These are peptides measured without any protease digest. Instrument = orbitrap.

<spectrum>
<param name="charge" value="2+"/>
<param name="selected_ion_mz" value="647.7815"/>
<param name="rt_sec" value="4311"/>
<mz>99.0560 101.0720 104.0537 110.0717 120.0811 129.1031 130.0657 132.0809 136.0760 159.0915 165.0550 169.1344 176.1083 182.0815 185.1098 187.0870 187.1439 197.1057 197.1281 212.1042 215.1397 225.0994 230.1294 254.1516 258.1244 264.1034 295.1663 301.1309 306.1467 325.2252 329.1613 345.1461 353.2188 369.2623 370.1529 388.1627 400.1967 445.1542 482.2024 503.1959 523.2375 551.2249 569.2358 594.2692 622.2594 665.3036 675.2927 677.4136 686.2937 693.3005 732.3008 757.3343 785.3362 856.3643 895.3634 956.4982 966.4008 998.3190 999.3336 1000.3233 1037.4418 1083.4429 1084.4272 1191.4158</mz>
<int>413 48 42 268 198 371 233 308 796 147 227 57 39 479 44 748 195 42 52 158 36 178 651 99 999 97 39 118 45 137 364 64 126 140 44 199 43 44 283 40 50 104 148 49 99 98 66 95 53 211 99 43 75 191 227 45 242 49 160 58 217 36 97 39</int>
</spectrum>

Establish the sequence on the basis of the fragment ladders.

Since the precursor at m/z 647.7815 has charge 2+, its neutral mass is 1293.548 Da.

Reading from the C-terminal end, the y series starts at water plus a proton (19.018):
y1 182.0815: +163.0637 = Y
y2 345.1461: +163.0646 = Y
y3 482.2024: +137.0563 = H
y4 569.2358: +87.0334 = S
y5 732.3008: +163.0650 = Y
y6 895.3634: +163.0626 = Y
y7 966.4008: +71.0374 = A
y8 1037.4418: +71.0410 = A
From the final y ion to the full peptide (MH+): 257.11 = possibly A + W, or E + Q (order not shown)

From the N-terminus, the b series, with one proton (1.007) as its origin:
b2 258.1244: +257.1171 = possibly A + W, or E + Q (order not shown)
b3 329.1613: +71.0369 = A
b4 400.1967: +71.0354 = A

From these steps alone: <gap 257.1171>AAYYSHYY.

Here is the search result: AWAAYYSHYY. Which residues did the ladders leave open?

257.1171 = AW (calculated 257.116)
Total: 1293.545 Da calculated, 1293.548 Da from the precursor.

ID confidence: 99%
Peak labels: 110.0717 (imm(H)), 136.0760 (imm(Y)), 159.0915 (imm(W)), 182.0815 (y1), 197.1057 (internal SH-CO), 225.0994 (internal SH), 230.1294 (a2), 258.1244 (b2), 301.1309 (internal HY), 306.1467 (internal AAY), 329.1613 (b3), 345.1461 (y2), 370.1529 (internal YSH-H2O), 388.1627 (internal YSH), 400.1967 (b4), 482.2024 (y3), 551.2249 (y4-H2O), 569.2358 (y4), 732.3008 (y5), 895.3634 (y6), 966.4008 (y7), 1037.4418 (y8)